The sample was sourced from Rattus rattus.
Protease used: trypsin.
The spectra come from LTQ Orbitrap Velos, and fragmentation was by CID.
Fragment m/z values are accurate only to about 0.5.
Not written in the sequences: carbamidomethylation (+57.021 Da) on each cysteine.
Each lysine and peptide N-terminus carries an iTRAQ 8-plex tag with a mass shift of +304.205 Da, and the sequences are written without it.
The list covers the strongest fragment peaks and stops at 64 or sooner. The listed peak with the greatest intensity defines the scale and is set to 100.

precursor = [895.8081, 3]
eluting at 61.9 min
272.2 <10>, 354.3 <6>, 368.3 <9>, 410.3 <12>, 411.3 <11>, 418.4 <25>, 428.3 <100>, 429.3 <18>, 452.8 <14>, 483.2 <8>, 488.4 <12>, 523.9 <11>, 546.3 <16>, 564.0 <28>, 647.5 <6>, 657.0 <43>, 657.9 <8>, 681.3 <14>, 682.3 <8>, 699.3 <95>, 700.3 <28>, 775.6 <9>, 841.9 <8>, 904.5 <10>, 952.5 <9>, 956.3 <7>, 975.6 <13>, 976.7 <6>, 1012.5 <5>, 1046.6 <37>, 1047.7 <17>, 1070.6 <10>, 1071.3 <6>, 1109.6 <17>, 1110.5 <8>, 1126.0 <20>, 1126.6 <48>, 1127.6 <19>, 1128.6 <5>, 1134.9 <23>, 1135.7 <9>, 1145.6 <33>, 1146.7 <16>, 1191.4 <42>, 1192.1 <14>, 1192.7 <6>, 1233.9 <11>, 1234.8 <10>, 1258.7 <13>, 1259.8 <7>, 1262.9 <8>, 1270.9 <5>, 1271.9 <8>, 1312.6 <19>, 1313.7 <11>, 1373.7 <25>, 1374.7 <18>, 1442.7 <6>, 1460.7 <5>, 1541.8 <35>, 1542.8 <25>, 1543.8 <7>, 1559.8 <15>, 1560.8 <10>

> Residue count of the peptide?
22 residues in total.

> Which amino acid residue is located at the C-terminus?
R, that is, arginine.

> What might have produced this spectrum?
IQTQEAAVIDSVPGAQETDPRR - almost certain, 99%

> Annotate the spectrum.
mz,ion
272.2,y4(2+)
410.3,y3-18
418.4,b1
428.3,y3
429.3,y3 13C
452.8,b5(2+)
488.4,b6(2+)
523.9,b7(2+)
546.3,b2
564.0,y10(2+)
647.5,b3
657.0,y12(2+)
775.6,b4
904.5,b5
956.3,y18(2+)
975.6,b6
976.7,b6 13C
1046.6,b7
1047.7,b7 13C
1070.6,y20(2+)
1109.6,y10-17
1110.5,y10-17 13C
1126.6,y10
1127.6,y10 13C
1134.9,y21(2+)
1145.6,b8
1146.7,b8 13C
1258.7,b9
1259.8,b9 13C
1312.6,y12
1313.7,y12 13C
1373.7,b10
1374.7,b10 13C
1442.7,b11-18
1460.7,b11
1559.8,b12
1560.8,b12 13C

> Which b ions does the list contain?
b1, b2, b3, b4, b5, b6, b7, b8, b9, b10, b11 and b12.